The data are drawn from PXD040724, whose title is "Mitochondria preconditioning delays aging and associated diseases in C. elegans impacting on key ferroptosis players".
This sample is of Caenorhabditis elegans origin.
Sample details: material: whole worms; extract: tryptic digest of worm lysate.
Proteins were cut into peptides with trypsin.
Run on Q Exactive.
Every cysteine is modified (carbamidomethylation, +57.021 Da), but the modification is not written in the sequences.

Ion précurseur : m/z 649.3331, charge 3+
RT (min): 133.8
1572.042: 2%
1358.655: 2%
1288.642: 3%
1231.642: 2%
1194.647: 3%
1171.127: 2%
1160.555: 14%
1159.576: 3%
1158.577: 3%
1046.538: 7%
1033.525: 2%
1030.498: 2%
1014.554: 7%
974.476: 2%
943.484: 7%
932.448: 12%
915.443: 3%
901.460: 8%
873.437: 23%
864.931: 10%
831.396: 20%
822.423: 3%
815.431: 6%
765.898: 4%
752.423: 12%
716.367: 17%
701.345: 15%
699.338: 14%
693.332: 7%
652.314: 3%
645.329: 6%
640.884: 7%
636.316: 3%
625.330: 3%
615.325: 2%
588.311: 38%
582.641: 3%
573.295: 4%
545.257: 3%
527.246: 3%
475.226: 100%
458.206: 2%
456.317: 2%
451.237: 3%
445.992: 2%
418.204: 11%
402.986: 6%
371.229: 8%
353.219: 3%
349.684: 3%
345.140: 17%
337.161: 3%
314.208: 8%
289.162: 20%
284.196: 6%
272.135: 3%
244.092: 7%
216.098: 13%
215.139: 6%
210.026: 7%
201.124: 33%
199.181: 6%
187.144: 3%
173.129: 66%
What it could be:
1. SLSQEIKDLTDQLGEGGR (confidence 99%)
Mods: none; Elemental formula: C80H136N24O32; Monoisotopic mass: 1944.9752 Da; Matched intensity: 76%; Order not shown by the fragments: S1-L2, S3-Q4, G16-R18
Explained peaks: y5 at 475.226, a2 at 173.129, y6 at 588.311, b2 at 201.124, y16 2+ at 873.437, y3 at 289.162, y8 at 831.396, y7 at 716.367, internal SQE at 345.140, y7-NH3 at 699.338, y11 at 1160.555, internal SQ at 216.098, y9 at 932.448, y4 at 418.204, y16-NH3 2+ at 864.931, b8 at 901.460, internal EIK at 371.229, b9 at 1014.554, internal DQ at 244.092, internal LT at 215.139, y14 2+ at 765.898, y3-NH3 at 272.135, internal LT-CO at 187.144, b8 2+ at 451.237, y7-H2O 2+ at 349.684, y12-NH3 2+ at 636.316, y12 at 1288.642, b5-H2O at 527.246, b5 at 545.257, internal EIK-H2O at 353.219, y5-NH3 at 458.206